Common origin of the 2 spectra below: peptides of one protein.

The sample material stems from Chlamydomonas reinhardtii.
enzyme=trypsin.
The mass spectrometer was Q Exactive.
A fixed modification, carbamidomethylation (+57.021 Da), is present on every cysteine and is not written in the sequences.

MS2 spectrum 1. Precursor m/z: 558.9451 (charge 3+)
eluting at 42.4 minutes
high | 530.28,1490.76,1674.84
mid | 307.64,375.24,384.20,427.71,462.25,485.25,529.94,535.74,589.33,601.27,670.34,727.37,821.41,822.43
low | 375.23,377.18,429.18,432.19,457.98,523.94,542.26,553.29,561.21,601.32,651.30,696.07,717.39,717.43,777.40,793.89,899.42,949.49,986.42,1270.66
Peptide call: SPGYAHLQMTDVISR (confidence 99%)
Interpreted peaks:
m/z 1674.84: p+
m/z 530.28: y14+++ iso1
m/z 1490.76: y13+
m/z 589.33: y5+
m/z 529.94: y14+++
m/z 821.41: y7+
m/z 601.27: b11++
m/z 427.71: b8++
m/z 485.25: int YAHL
m/z 375.24: y3+
m/z 949.49: y8+
m/z 1270.66: y11+

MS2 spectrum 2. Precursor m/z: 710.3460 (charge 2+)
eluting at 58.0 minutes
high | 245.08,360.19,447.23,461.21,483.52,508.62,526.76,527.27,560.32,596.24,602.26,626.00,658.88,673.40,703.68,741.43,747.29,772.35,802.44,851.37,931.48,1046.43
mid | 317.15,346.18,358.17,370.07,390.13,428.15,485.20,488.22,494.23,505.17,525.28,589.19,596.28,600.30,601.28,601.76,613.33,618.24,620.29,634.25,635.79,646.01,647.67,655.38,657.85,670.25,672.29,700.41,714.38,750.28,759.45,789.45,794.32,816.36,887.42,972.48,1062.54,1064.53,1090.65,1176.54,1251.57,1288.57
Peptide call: LDEMEELLTGNR (confidence 99%)
Interpreted peaks:
m/z 802.44: y7+
m/z 560.32: y5+
m/z 447.23: y4+
m/z 673.40: y6+
m/z 931.48: y8+
m/z 747.29: b6+
m/z 1062.54: y9+
m/z 596.28: y10++
m/z 390.13: int EME
m/z 1288.57: y11-H2O+
m/z 346.18: y3+
m/z 618.24: b5+

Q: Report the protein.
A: NADH dehydrogenase subunit 7 (CHLRE_09g405850v5, Q6V9A8).

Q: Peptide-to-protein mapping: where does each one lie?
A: LDEMEELLTGNR (259-270), SPGYAHLQMTDVISR (430-444).

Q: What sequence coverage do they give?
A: In residues: 27 of 467, or 6%.